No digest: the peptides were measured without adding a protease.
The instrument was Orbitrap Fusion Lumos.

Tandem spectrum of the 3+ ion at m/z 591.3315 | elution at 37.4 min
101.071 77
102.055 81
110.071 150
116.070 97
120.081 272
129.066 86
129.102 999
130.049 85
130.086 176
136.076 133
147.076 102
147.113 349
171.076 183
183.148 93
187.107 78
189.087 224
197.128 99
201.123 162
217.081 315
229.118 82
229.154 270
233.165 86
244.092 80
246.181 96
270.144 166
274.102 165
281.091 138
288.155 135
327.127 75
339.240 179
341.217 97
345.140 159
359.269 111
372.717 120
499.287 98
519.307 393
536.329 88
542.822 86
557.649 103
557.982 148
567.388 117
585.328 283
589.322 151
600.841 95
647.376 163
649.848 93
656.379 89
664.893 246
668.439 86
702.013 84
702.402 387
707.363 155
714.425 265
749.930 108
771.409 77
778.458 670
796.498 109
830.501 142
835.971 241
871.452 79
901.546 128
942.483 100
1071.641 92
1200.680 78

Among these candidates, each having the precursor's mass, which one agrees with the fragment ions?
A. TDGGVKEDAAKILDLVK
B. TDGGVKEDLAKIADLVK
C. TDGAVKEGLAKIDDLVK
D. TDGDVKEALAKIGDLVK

TDGAVKEGLAKIDDLVK, listed as C.

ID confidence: 99%
Annotated peaks: 101.071: int. GA-CO | 102.055: immonium E | 129.066: int. GA | 129.102: y1-H2O | 130.086: y1-NH3 | 147.113: y1 | 189.087: a2 | 201.123: int. ID-CO | 217.081: b2 | 229.118: int. ID | 229.154: y2-NH3 | 244.092: int. DGA | 246.181: y2 | 274.102: b3 | 327.127: b4-H2O | 345.140: b4 | 359.269: y3 | 519.307: y15^3 | 536.329: y10^2 | 557.649: y16^3 | 557.982: y16^3 M+1 | 585.328: precursor-H2O^3 | 589.322: y5 | 600.841: y11^2 | 649.848: b13^2 | 656.379: y12-NH3^2 | 664.893: y12^2 | 702.402: y6 | 707.363: b14^2 | 714.425: y13^2 | 778.458: y15^2 | 830.501: y7 | 835.971: y16^2 | 871.452: b9 | 901.546: y8 | 942.483: b10 | 1071.641: y10 | 1200.680: y11